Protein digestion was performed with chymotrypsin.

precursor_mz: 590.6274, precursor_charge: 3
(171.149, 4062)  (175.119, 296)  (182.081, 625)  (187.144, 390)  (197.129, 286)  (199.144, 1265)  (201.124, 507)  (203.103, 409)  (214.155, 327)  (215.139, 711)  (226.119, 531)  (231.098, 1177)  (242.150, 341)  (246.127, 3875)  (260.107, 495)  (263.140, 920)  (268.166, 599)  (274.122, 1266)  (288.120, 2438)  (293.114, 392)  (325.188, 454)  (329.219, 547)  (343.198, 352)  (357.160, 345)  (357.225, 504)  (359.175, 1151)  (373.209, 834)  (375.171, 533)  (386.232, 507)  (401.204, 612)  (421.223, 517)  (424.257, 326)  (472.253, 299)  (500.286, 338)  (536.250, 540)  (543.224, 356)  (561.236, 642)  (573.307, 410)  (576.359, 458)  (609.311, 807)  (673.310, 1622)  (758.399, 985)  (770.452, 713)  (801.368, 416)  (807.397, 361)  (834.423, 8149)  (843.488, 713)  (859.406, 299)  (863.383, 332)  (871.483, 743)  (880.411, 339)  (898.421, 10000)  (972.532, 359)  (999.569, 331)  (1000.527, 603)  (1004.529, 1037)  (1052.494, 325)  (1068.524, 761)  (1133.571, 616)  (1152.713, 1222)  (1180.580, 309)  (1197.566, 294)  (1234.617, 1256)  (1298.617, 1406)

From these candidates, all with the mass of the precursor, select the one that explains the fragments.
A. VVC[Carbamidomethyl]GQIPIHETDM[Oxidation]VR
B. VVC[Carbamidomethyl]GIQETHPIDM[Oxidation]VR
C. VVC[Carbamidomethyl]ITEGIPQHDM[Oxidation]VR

VVC[Carbamidomethyl]ITEGIPQHDM[Oxidation]VR, choice C. How many b and y ions match? 8 for A, 6 for B and 13 for C.

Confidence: 99%
Ions assigned: y7 (898.421); y7-CH4SO (834.423); a2 (171.149); internal TEG (288.120); y5 (673.310); y11 (1298.617); b2 (199.144); b11 (1234.617); b3 (359.175); y9-CH4SO (1004.529); y5-CH4SO (609.311); y9 (1068.524); y10-CH4SO (1133.571); internal ITEG (401.204); internal GIP (268.166); y4 (536.250); internal C[Carbamidomethyl]IT (375.171); y3 (421.223); y3-CH4SO (357.225); y6 (801.368); b5 (573.307); internal C[Carbamidomethyl]IT-H2O (357.160); y7-H2O (880.411); y4-CH4SO (472.253); y1 (175.119); y10 (1197.566)